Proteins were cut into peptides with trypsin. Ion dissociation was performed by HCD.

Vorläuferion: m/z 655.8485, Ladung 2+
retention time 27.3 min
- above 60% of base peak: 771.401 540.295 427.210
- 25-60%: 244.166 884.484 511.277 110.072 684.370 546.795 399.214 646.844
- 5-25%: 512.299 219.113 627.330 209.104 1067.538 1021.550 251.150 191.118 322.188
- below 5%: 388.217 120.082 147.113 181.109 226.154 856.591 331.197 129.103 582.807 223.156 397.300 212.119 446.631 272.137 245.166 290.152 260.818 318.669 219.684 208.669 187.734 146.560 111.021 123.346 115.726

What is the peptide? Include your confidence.
FAAHISPAQGSPK - 99%

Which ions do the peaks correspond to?
147.113 y1
244.166 y2
331.197 y3
388.217 y4
684.370 y7
771.401 y8
884.484 y9
1021.550 y10
511.277 y10^2
546.795 y11^2
219.113 b2
290.152 b3
427.210 b4
540.295 b5
627.330 b6
1067.538 b11
129.103 y1-18
226.154 y2-18
272.137 b3-18
191.118 a2
399.214 a4
512.299 a5
646.844 parent-18^2
181.109 AH-28 internal
209.104 AH internal
223.156 HI-28 internal
251.150 HI internal
322.188 AHI internal
110.072 imm(H)
120.082 imm(F)

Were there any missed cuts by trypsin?
None present.

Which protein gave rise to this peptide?
Transcription factor EB (TFEB, P19484), residues 104 to 116.

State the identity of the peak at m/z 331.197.
The peak at m/z 331.197 is assigned to y3, which represents the last 3 residues (SPK), charge 1+.

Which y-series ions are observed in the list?
y1, y2, y3, y4, y7, y8, y9, y10 and y11.